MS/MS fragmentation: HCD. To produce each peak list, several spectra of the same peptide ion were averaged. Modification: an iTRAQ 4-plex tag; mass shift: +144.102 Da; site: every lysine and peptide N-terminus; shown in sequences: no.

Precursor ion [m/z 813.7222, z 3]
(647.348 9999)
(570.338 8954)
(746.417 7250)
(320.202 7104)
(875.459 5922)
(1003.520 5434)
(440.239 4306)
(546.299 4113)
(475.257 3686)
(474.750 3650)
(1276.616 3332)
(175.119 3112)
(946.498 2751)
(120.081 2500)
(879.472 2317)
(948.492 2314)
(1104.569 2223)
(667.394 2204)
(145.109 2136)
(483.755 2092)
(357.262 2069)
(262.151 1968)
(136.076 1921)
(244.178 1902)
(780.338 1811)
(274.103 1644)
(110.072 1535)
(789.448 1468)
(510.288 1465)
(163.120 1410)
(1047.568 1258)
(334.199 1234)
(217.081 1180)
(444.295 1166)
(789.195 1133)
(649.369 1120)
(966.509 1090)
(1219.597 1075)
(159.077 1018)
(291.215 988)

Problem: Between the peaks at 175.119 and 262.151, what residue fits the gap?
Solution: A difference of 87.032 is observed; it matches serine (S), residue mass 87.032.

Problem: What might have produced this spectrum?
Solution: VISGS[+79.9663]PPDSVGDTGAEVTANVSR (0.98)

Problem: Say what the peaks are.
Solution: [(175.119, "y1"), (262.151, "y2"), (546.299, "y5"), (647.348, "y6"), (746.417, "y7"), (875.459, "y8"), (946.498, "y9"), (1003.520, "y10"), (1104.569, "y11"), (1219.597, "y12"), (1276.616, "y13"), (244.178, "b1"), (357.262, "b2"), (444.295, "b3"), (570.338, "b5-H3PO4"), (667.394, "b6-H3PO4"), (879.472, "b8-H3PO4"), (966.509, "b9-H3PO4"), (159.077, "int TG"), (217.081, "int DT"), (274.103, "int GDT"), (145.109, "tag ion")]

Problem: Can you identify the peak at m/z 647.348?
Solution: The ion y6 accounts for m/z 647.348: the last 6 residues (TANVSR), charge 1+.

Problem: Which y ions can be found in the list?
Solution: y1, y2, y5, y6, y7, y8, y9, y10, y11, y12 and y13.

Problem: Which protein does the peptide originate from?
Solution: Synemin (Synm, Q70IV5), residues 1367 to 1389.

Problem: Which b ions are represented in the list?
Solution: b1, b2 and b3.